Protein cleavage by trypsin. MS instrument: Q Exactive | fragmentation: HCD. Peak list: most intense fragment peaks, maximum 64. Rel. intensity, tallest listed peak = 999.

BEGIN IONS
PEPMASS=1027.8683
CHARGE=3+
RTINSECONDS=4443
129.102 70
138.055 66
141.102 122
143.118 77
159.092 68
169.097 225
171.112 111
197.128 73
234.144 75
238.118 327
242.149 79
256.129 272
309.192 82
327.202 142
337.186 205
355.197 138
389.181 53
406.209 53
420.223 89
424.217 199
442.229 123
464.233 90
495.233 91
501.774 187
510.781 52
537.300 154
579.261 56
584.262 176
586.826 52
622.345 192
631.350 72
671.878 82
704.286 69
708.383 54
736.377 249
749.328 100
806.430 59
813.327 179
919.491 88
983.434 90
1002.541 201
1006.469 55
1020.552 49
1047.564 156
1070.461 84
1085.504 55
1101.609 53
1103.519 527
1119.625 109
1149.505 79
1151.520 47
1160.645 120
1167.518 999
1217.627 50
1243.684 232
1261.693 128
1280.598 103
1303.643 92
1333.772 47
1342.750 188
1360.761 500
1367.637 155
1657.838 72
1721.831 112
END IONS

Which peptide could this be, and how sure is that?
GLAPPHYPTLLTVPASVSLPSGISM(ox)DTESK (firm, 99%)

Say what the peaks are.
| m/z | ion |
|---|---|
| 1167.518 | y11 |
| 1103.519 | y11-64 |
| 1360.761 | b13 |
| 238.118 | int(PAS-18) |
| 256.129 | int(PAS) |
| 736.377 | b7 |
| 1243.684 | b12-18 |
| 169.097 | int(AP) |
| 622.345 | b12-18^2 |
| 1342.750 | b13-18 |
| 813.327 | y7 |
| 584.262 | y11^2 |
| 1047.564 | b10 |
| 1367.637 | y13 |
| 355.197 | int(VPAS) |
| 1261.693 | b12 |
| 442.229 | int(PASVS) |
| 141.102 | int(AP-28) |
| 1160.645 | b11 |
| 1721.831 | y17 |
| 171.112 | b2 |
| 1280.598 | y12 |
| 749.328 | y7-64 |
| 1303.643 | y13-64 |
| 495.233 | int(PPHY) |
| 464.233 | y4 |
| 983.434 | y9 |
| 1070.461 | y10 |
| 671.878 | b13-18^2 |
| 242.149 | b3 |
| 1149.505 | y11-18 |
| 143.118 | a2 |
| 234.144 | y2 |
| 197.128 | int(VP) |
| 631.350 | b12^2 |
| 129.102 | y1-18 |
| 579.261 | y5 |
| 1006.469 | y10-64 |
| 708.383 | a7 |